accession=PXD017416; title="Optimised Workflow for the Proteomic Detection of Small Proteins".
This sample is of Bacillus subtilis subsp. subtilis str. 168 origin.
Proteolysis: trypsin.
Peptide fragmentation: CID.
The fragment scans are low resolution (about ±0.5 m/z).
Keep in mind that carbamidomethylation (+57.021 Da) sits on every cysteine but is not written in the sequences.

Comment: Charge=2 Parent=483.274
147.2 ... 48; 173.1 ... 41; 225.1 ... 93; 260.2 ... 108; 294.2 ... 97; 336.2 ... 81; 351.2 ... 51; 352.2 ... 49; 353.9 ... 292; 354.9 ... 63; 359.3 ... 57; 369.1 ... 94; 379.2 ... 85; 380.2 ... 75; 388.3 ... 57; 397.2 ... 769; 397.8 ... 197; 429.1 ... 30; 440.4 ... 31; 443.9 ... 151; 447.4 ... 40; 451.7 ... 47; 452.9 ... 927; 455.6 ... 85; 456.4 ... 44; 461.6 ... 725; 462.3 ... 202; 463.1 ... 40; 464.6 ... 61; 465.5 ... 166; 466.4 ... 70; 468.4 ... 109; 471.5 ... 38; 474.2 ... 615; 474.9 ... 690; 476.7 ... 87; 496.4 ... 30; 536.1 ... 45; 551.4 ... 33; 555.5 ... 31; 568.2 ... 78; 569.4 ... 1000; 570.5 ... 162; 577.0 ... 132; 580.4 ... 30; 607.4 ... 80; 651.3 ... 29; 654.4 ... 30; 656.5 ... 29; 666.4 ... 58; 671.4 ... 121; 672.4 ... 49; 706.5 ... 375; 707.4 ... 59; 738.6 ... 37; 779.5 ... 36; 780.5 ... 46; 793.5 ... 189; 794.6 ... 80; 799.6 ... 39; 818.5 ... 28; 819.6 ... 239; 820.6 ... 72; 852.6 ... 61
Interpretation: [Carbamyl]-ESHPLVLK 80%; something else 20%
Explained peaks: 147.2 (y1 +K), 359.3 (y3 +VL), 569.4 (y5 +PL), 793.5 (y7 +SH), 173.1 (b1 +[Carbamyl]-E), 397.2 (b3 +SH), 607.4 (b5 +PL), 819.6 (b7 +VL), 551.4 (y5-18), 379.2 (b3-18), 369.1 (a3), 260.2 (y2 or b2), 353.9 (y6^2 or b6^2), 706.5 (y6 or b6), 474.2 (p-18^2), 570.5 (y5 iso1), 794.6 (y7 iso1), 820.6 (b7 iso1)